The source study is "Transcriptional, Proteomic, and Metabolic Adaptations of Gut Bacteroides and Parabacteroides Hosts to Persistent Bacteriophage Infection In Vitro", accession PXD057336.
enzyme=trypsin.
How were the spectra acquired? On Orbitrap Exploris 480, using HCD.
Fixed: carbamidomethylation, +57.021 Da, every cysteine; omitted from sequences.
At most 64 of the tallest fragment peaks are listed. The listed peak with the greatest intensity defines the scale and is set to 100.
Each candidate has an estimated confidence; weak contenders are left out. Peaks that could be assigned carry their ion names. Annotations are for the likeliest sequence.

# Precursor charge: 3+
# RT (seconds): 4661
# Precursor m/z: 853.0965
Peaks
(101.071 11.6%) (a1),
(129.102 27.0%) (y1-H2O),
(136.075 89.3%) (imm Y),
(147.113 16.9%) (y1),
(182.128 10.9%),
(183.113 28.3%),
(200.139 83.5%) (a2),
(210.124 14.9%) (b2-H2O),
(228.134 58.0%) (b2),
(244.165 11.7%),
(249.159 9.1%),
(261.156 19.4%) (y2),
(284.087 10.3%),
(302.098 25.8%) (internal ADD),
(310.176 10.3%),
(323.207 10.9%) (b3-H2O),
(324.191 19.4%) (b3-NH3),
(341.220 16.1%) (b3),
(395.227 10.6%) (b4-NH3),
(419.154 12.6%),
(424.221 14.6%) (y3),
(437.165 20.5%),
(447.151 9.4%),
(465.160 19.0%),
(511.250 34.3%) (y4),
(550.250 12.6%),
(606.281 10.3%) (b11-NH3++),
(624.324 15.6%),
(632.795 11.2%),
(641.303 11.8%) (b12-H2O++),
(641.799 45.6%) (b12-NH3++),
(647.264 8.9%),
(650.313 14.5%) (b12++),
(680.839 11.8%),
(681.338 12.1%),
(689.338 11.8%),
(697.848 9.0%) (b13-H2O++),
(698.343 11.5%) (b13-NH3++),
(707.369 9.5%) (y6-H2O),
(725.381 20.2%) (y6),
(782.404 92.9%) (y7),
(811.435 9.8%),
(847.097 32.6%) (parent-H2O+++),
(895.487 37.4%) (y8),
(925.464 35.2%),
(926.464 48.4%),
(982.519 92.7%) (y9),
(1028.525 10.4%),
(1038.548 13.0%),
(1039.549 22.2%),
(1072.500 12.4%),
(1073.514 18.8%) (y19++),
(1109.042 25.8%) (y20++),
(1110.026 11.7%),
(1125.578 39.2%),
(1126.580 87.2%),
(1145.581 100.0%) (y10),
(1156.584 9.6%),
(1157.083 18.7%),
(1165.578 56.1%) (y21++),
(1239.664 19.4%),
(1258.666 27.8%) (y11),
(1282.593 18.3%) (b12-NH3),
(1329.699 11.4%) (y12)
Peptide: QVLADDEKNTNALYSLGTLSYNK
Reliability: 99%
Alternatives: none close
Modifications: none; Monoisotopic mass: 2556.2708 Da; Matched intensity: 66%; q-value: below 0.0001